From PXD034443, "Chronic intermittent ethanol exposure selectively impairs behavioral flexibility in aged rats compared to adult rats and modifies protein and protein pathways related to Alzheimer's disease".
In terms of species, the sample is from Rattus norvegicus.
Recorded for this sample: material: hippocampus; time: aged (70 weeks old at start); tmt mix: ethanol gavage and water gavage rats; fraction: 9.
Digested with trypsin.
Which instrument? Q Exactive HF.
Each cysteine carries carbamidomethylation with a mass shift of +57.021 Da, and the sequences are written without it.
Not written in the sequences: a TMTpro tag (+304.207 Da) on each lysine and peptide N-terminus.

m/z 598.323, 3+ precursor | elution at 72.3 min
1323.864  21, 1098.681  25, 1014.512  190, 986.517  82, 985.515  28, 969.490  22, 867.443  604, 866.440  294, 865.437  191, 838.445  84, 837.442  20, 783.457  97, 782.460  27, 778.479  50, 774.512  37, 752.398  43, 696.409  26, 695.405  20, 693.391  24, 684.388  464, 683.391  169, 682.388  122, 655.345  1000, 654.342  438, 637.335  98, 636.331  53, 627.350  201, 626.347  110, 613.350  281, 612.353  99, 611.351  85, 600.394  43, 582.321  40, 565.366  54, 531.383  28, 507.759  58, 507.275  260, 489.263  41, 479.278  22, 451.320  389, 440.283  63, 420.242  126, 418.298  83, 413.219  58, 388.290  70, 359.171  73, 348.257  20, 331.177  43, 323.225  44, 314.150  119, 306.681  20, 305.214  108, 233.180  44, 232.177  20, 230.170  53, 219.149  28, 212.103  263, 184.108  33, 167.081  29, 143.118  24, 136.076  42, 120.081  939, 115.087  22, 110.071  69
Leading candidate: DSFPNFVACK (confidence 0.99)
PTMs: only the fixed ones | Monoisotopic mass: 1791.9475 Da | Bond coverage: 7 of 9 | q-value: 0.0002 | Protein: NADH dehydrogenase [ubiquinone] 1 beta subcomplex subunit 7 (Ndufb7, D3ZLT1) | Residues: 72-81
Peak assignments: 451.320 [y1]; 611.351 [y2]; 682.388 [y3]; 420.242 [b1]; 507.275 [b2]; 654.342 [b3]; 865.437 [b5]; 489.263 [b2-H2O]; 636.331 [b3-H2O]; 479.278 [a2]; 626.347 [a3]; 837.442 [a5]; 359.171 [int. FPN]; 120.081 [Imm-F]; 305.214 [tag ion]